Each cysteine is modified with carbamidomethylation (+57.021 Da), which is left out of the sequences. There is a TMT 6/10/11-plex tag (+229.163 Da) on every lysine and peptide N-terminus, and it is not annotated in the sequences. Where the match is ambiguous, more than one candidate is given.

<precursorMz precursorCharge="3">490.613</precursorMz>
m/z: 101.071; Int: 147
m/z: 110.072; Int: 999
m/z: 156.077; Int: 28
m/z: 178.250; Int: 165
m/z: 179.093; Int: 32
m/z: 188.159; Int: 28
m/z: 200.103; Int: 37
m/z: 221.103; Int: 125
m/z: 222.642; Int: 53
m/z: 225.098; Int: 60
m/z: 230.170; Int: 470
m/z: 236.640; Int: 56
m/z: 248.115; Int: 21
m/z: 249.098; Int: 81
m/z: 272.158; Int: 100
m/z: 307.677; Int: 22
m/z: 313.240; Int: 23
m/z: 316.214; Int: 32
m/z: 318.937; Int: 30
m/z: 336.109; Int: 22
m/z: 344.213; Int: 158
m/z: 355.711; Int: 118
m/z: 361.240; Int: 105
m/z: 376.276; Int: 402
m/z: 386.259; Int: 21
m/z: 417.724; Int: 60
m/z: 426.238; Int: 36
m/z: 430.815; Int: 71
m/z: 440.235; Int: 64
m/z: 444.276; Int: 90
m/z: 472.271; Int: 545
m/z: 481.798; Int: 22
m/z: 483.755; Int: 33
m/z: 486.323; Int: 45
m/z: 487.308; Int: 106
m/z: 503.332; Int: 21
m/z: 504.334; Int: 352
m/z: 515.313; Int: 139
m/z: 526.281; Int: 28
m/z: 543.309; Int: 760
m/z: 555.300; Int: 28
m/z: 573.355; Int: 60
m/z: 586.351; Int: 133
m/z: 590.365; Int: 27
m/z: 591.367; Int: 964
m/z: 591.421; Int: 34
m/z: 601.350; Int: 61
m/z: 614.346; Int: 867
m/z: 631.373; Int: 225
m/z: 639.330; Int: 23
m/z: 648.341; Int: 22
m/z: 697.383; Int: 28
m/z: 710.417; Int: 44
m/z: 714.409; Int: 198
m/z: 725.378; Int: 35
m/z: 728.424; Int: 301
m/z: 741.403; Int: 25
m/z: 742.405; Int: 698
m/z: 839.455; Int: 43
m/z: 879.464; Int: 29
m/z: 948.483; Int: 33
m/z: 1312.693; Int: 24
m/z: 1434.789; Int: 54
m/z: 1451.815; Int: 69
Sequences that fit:
1. NQAAQHSQK	0.99
Formula: C56[13C]8H106N18[15N]2O19
Cleavages seen: 8 of 8
Protein's organism: Homo sapiens
Precursor neutral mass: 1468.817 Da
Residues the ladder does not order: none
Annotated peaks:
110.072 → imm. H
591.367 → y3
614.346 → b4
543.309 → b3
742.405 → b5
472.271 → b2
230.170 → cleaved tag
376.276 → y1
504.334 → y2
728.424 → y4
714.409 → a5
344.213 → b1
101.071 → imm. Q
515.313 → a3
586.351 → a4
355.711 → y4-H2O(2+)
487.308 → y2-NH3
444.276 → a2
440.235 → b6(2+)
225.098 → int. HS
573.355 → y3-H2O
486.323 → y2-H2O
710.417 → y4-H2O
839.455 → y5-NH3
200.103 → int. QA
725.378 → b5-NH3
483.755 → b7(2+)
948.483 → b7-H2O
879.464 → b6
526.281 → b3-NH3
555.300 → y8-NH3(2+)

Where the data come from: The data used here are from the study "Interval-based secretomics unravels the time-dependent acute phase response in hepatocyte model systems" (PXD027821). The sample was obtained from Homo sapiens. The study measures time-resolved protein secretion of the hepatocyte cell lines HepG2 and HepaRG after acute-phase stimulation with IL1b or IL6, using short serum-free collection windows over several days. It also tests ADAM and matrix metalloprotease inhibitors, such as TAPI-0, for their effect on cell surface shedding. Samples were multiplexed with TMT labels. The peptides come from proteins digested with trypsin. Instrument | Q Exactive.